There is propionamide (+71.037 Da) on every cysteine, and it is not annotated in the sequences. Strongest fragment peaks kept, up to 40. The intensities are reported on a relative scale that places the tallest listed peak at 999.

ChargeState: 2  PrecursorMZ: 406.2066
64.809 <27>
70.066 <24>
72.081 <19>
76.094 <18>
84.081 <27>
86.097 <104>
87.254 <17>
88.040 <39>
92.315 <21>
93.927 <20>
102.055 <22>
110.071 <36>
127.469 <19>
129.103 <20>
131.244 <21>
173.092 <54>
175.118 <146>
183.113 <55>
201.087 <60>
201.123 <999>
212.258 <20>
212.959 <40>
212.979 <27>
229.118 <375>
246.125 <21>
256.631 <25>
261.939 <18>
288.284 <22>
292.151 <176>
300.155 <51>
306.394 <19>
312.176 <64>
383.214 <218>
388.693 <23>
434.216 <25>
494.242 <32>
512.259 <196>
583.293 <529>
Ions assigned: immonium L/I at 86.097, a1 at 88.040, immonium E at 102.055, immonium H at 110.071, internal AE-CO at 173.092, y1 at 175.118, internal AE at 201.087, a2 at 201.123, b2 at 229.118, y4++ at 256.631, y5++ at 292.151, b3 at 300.155, y2 at 312.176, y3 at 383.214, y4-H2O at 494.242, y4 at 512.259, y5 at 583.293
Interpretation: DLAEAHR, very strong
Modified residues: none; Molecular formula: C33H54N12O12; Calculated mass: 810.3984 Da; Precursor error: +0.3 ppm; Intensity explained: 86%; Residues the ladder does not order: D1-L2

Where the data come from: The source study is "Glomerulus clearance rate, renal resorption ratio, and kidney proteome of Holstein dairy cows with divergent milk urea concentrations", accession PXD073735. The biological material was derived from Bos taurus. Experimental condition: strain: German Holstein; material: kidney cortex and medulla; medium: total mixed ration, 15% crude protein. The protease here was trypsin. Acquired on Q Exactive HF.